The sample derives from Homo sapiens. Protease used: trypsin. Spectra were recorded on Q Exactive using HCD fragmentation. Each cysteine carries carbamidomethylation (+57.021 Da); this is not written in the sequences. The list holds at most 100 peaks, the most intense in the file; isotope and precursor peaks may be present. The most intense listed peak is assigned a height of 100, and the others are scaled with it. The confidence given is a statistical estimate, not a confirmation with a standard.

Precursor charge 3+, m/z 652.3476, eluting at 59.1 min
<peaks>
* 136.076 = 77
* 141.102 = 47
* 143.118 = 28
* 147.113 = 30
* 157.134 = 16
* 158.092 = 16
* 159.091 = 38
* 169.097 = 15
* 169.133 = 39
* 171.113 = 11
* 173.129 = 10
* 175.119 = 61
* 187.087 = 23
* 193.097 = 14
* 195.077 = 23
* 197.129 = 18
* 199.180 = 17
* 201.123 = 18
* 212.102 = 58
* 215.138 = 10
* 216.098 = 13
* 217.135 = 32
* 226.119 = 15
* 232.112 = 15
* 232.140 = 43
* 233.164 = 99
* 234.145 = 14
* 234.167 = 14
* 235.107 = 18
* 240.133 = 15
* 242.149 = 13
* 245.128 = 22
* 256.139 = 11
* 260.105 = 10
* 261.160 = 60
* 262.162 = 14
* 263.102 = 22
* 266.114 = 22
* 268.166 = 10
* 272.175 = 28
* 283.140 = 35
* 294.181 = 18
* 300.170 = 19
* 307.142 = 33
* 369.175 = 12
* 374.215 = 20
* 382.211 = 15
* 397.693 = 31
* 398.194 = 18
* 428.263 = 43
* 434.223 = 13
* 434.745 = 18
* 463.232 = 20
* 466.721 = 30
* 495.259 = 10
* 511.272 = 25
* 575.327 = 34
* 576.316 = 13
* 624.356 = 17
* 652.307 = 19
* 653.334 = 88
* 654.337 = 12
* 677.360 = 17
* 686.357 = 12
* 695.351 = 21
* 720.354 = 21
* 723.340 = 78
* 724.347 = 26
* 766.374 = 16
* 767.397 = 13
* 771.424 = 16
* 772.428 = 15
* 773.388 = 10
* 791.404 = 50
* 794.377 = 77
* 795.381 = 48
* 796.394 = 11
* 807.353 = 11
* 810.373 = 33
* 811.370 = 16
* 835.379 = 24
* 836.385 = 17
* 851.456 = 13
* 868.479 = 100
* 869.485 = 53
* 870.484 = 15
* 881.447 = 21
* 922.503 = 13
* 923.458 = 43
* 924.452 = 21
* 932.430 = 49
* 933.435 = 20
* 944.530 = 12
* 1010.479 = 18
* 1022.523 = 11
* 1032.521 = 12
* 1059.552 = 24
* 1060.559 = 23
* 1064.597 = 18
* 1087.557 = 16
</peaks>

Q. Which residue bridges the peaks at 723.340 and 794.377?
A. It works out to 71.037, which fits alanine (A) (residue mass 71.037).

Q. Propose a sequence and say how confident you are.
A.
- RPPENEAPPVPFLHAQR	high

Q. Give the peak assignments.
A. 158.092 y(1)-17, 175.119 y(1), 256.139 y(4)^2+, 294.181 internal PPV, 374.215 y(3), 397.693 b(7)^2+, 398.194 b(7)^2+ isotope, 434.745 y(7)^2+, 463.232 b(4)-17, 511.272 y(4), 624.356 y(5), 723.340 b(6), 724.347 b(6) isotope, 771.424 y(6), 772.428 y(6) isotope, 791.404 b(14)^2+, 794.377 b(7), 795.381 b(7) isotope, 851.456 y(7)-17, 868.479 y(7), 869.485 y(7) isotope, 870.484 y(7) 2nd isotope, 1059.552 a(10), 1060.559 a(10) isotope, 1064.597 y(9), 1087.557 b(10)
Probably co-isolated: NPAVLSAASFDGR [z=2] - 212.102 b(2), 232.140 y(2), 283.140 b(3), 382.211 b(4), 652.307 y(6), 810.373 y(8), 923.458 y(9), 1022.523 y(10)